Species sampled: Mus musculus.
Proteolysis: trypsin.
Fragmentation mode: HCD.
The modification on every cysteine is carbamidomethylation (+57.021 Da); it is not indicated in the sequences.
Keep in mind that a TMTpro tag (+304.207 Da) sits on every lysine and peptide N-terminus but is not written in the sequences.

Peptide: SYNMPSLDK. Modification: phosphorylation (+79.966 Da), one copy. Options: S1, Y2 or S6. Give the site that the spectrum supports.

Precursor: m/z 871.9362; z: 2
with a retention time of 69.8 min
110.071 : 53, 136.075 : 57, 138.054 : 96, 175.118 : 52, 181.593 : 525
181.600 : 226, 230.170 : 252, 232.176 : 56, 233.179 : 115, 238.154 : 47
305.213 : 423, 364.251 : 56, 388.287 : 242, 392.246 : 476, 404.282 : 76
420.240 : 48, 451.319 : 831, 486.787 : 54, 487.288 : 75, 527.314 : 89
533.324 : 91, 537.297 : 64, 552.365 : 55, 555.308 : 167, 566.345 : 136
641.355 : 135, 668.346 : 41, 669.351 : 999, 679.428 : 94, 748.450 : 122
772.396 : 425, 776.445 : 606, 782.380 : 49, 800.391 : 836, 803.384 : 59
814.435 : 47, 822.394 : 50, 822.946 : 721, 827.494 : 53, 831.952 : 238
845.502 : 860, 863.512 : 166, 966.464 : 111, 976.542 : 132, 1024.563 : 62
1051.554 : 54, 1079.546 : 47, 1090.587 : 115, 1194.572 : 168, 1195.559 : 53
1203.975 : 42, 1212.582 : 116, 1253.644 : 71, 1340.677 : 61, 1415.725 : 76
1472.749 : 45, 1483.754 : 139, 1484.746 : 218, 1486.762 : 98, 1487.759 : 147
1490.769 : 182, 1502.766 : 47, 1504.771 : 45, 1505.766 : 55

So it is S6: SYNMPS(ph)LDK. b2 at 555.308, b3 at 669.351 and b4 at 800.391: consistent with S6, not with Y2. S6 fits b1 at 392.246, b3 at 669.351 and b4 at 800.391; the alternative, S1, fails to.

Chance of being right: 99%
Peak annotations: y1 +K = 451.319, y2 +D = 566.345, y3 +L = 679.428, b1 +S = 392.246, b2 +Y = 555.308, b3 +N = 669.351, b4 +M = 800.391, y4-H3PO4 = 748.450, y5-H3PO4 = 845.502, y6-H3PO4 = 976.542, y7-H3PO4 = 1090.587, y8-H3PO4 = 1253.644, b2-H2O = 537.297, b4-H2O = 782.380, b6-H3PO4 = 966.464, b7-H3PO4 = 1079.546, b8-H3PO4 = 1194.572, a1 = 364.251, a2 = 527.314, a3 = 641.355, a4 = 772.396, precursor-H3PO4++ = 822.946, imm Y = 136.075, tag ion = 305.213